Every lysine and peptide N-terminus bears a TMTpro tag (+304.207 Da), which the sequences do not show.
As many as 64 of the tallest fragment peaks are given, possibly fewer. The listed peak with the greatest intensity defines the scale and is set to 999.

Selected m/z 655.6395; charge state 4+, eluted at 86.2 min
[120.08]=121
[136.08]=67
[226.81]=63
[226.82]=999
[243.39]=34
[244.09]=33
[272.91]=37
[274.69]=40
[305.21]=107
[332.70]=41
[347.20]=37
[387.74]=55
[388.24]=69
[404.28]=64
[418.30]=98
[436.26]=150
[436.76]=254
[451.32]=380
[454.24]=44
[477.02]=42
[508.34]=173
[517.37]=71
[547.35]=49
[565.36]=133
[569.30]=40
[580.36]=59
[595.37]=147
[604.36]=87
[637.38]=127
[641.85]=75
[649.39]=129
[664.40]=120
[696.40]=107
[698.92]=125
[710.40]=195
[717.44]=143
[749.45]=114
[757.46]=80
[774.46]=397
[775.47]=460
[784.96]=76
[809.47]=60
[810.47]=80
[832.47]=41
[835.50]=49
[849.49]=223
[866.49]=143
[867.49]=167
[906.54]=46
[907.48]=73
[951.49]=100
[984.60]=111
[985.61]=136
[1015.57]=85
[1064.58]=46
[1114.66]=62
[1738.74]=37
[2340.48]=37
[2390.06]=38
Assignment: LKNEFGVTAELIMNK (99%)
Matched intensity: 23%; Taxon: Bdellovibrio bacteriovorus
What each peak is:
120.08 imm F
305.21 tag ion
418.30 b1
451.32 y1
547.35 b4²⁺
565.36 y2
649.39 b6²⁺
696.40 y3
698.92 b7²⁺
749.45 b8²⁺
784.96 b9²⁺
849.49 b10²⁺
Another precursor seems to contribute: LADLGPLIGVDSGK [z=3] - y2 508.34, y3 595.37, b3 604.36, y4 710.40, b4 717.44, b5 774.46, y6 866.49, b7 984.60

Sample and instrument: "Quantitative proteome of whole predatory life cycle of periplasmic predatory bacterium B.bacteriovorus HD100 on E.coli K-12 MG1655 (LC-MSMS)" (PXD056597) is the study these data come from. The sample was obtained from Bdellovibrio bacteriovorus HD100. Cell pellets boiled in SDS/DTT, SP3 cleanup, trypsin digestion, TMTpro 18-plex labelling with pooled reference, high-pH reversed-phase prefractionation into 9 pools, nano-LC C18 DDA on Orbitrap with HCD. Sample details: strain: HD100 and K-12 MG1655; material: cell pellet; genotype: wild type; medium: Ca/HEPES buffer. Digested with trypsin. Spectrometer: Orbitrap Fusion Lumos.